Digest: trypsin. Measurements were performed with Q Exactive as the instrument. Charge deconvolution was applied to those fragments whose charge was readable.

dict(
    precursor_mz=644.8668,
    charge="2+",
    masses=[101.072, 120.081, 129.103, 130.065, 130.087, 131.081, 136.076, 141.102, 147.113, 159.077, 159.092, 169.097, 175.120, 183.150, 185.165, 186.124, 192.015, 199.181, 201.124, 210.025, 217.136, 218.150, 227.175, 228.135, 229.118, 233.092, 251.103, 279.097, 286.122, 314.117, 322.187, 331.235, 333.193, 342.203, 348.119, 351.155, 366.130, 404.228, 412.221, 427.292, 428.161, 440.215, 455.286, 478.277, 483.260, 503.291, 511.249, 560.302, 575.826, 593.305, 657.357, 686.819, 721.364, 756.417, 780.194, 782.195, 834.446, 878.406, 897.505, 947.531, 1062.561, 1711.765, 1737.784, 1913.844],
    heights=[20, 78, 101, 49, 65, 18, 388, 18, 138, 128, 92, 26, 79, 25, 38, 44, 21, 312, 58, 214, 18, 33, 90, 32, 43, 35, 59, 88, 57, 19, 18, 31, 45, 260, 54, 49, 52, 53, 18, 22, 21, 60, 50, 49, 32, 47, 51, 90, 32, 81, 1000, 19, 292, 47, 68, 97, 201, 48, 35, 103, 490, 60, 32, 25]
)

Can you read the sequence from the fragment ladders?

The precursor appears at m/z 644.8668 with charge 2+; its neutral mass is 1287.719 Da.

y series read C-terminus first; origin at water plus a proton (19.018):
y1 175.120: +156.102 = R
y2 322.187: +147.067 = F
y? 478.277: +156.090 = tentatively R, or G + V, order unknown
y? 593.305: +115.028 = D
y? 721.364: +128.059 = Q
y? 834.446: +113.082 = L/I
y? 947.531: +113.085 = L/I
y? 1062.561: +115.030 = D
Beyond the last y ion, up to the whole peptide (MH+): 226.17 = a gap consistent with L/I + L/I

b series, read from the N-terminus, starting from a proton (1.007):
b2 227.175: +226.168 = a gap consistent with L/I + L/I
b3 342.203: +115.028 = D
b4 455.286: +113.083 = L/I

These steps get as far as [gap 226.168]DLLQD[gap 156.090]FR, leaving the gaps open. L = Leu or Ile.

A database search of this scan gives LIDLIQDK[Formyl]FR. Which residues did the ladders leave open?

LI weighs 226.168, for the gap of 226.168.
K[Formyl] weighs 156.090, for the gap of 156.090.
Peptide mass: 1287.719 Da (calculated).

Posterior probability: 0.90
Marked peaks: 101.072 = imm(Q), 120.081 = imm(F), 175.120 = y1, 199.181 = a2, 227.175 = b2, 322.187 = y2, 342.203 = b3, 427.292 = a4, 455.286 = b4, 478.277 = y3, 593.305 = y4, 721.364 = y5, 834.446 = y6, 947.531 = y7, 1062.561 = y8